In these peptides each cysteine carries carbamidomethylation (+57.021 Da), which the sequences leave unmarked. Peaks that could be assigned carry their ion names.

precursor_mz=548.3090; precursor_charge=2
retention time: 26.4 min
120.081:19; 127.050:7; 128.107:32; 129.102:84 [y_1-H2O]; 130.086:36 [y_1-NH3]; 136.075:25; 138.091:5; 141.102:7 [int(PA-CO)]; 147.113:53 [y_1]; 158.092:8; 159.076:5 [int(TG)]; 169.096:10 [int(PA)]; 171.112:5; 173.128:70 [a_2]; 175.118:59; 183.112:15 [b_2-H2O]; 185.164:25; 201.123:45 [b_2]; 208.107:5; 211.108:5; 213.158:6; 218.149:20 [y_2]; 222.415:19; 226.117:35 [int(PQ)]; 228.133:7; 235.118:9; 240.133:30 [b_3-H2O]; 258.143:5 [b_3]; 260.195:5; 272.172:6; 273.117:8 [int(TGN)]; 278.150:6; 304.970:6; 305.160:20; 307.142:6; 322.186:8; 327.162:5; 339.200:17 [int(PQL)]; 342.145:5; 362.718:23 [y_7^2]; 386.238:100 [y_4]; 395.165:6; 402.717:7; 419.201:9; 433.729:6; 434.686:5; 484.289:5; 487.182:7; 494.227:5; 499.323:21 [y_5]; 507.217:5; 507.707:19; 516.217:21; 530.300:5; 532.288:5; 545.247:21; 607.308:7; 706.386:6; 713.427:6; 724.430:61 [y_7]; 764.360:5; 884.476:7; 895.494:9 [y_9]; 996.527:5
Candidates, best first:
- VTGNPQLPAAK (99%)
Modified residues: none
Formula: C48H82N14O15
Monoisotopic mass: 1094.6084 Da
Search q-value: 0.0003
Protein match: Peroxisomal N(1)-acetyl-spermine/spermidine oxidase (Paox, Q8C0L6)
Neutral mass: 1094.603 Da
Stretches of unproven order: V1-T2, P5-Q6, P8-A9

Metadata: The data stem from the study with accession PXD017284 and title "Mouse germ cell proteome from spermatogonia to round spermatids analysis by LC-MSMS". Sample species: Mus musculus. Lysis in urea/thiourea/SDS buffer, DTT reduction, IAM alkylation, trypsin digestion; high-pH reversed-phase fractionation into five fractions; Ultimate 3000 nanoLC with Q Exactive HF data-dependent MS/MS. Sample details: material: male germ cells; fraction: fraction 3. Protease: trypsin. Peptides were fragmented with HCD and the spectra were recorded on Q Exactive HF.